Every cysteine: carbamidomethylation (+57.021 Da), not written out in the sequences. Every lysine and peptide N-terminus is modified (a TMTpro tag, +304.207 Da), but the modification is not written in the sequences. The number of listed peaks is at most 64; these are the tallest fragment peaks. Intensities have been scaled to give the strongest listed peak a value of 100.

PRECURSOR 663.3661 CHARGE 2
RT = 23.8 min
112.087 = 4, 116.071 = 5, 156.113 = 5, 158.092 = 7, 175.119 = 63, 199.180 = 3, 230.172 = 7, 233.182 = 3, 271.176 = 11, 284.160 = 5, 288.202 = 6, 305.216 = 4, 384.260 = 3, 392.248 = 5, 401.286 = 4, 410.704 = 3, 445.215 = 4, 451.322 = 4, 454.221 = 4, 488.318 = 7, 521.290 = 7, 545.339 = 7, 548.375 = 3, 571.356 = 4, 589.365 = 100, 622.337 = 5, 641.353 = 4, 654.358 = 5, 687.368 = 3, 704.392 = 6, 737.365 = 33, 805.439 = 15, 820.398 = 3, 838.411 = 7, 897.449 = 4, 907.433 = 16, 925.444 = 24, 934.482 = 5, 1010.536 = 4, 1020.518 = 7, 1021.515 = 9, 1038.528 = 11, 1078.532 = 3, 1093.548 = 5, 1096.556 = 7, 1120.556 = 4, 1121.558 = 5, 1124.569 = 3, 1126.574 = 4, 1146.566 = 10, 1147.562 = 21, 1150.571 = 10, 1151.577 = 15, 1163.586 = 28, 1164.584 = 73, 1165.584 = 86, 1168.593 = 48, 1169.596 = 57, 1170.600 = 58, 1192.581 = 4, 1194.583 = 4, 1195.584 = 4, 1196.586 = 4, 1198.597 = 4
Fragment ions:
175.119 y1 +R
288.202 y2 +I
401.286 y3 +L
488.318 y4 +S
589.365 y5 +T
704.392 y6 +D
805.439 y7 +T
934.482 y8 +E
392.248 b1 +S
521.290 b2 +E
622.337 b3 +T
737.365 b4 +D
838.411 b5 +T
925.444 b6 +S
1038.528 b7 +L
158.092 y1-NH3
271.176 y2-NH3
384.260 y3-NH3
571.356 y5-H2O
687.368 y6-NH3
820.398 b5-H2O
907.433 b6-H2O
1020.518 b7-H2O
897.449 a6
1010.536 a7
654.358 parent-H2O²⁺
112.087 Imm-R-NH3
305.216 intact tag
Peptide call: SETDTSLIR, very high
PTMs: only the fixed ones | Molecular formula: C49[13C]7H97N13[15N]2O21 | Calculated mass: 1324.7159 Da | Error: +1.3 ppm | Share of listed intensity explained: 42% | Protein match: T-complex protein 1 subunit zeta (CCT6A, P40227) | Location: 200-208 | Protein's organism: Homo sapiens | Measured neutral mass: 1324.718 Da

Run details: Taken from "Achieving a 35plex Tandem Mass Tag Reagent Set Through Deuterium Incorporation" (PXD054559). The sample derives from Homo sapiens. Digest: trypsin. The peptide ions were fragmented by HCD.